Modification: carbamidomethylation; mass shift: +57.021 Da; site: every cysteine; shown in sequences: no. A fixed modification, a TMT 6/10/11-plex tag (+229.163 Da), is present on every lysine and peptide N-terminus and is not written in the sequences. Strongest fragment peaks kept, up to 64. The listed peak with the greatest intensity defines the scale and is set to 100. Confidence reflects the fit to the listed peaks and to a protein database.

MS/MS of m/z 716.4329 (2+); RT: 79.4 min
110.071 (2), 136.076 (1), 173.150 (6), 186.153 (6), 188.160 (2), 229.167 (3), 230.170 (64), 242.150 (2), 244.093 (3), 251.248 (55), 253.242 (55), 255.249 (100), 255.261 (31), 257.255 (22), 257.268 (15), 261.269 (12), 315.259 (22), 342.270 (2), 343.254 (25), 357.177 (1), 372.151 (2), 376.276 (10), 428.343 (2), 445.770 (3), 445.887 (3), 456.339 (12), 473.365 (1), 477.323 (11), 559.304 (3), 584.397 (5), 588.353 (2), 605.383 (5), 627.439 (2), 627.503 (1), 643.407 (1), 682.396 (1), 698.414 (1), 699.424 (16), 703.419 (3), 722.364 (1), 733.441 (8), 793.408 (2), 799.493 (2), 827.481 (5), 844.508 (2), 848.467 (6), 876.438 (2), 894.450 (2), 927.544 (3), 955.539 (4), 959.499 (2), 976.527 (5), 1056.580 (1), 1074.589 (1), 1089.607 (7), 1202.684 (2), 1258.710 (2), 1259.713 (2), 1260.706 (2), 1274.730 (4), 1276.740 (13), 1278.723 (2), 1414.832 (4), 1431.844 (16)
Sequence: ILQDQQTK
Estimated confidence: 99%
PTMs: only the fixed ones
Formula: C57[13C]8H112N14[15N]2O19
Theoretical neutral mass: 1430.8499 Da
Bond coverage: 7 of 7
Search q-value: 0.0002
From protein: Serotransferrin (A0A3Q2DRA0)
Organism: Cyprinodon variegatus
Observed mass: 1430.851 Da
Marked peaks: 230.170 = intact tag | 343.254 = b1 | 315.259 = a1 | 699.424 = b4 | 456.339 = b2 | 477.323 = y2 | 376.276 = y1 | 733.441 = y4 | 1089.607 = y7 | 848.467 = y5 | 584.397 = b3 | 605.383 = y3 | 976.527 = y6 | 827.481 = b5 | 955.539 = b6 | 927.544 = a6 | 588.353 = y3-NH3 | 959.499 = y6-NH3 | 428.343 = a2 | 799.493 = a5 | 372.151 = QDQ internal | 1056.580 = b7 | 357.177 = LQD internal | 682.396 = b4-NH3
Another precursor seems to contribute: ASGNYATVISHNPETK, 3+, precursor 716.39. Ions: 559.304 = b4 | 703.419 = y4 | 722.364 = b5 | 793.408 = b6 | 894.450 = b7

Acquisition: Origin (species): Cyprinodon variegatus. Sample details: run type: fraction series; material: liver; sex: male; TMT mix: 5 ethinyl estradiol 100 ng/L pools and 5 solvent control (DMSO) pools; time: 7 days exposure. The sample was digested using trypsin. The mass spectrometer used for acquisition was LTQ Orbitrap Elite.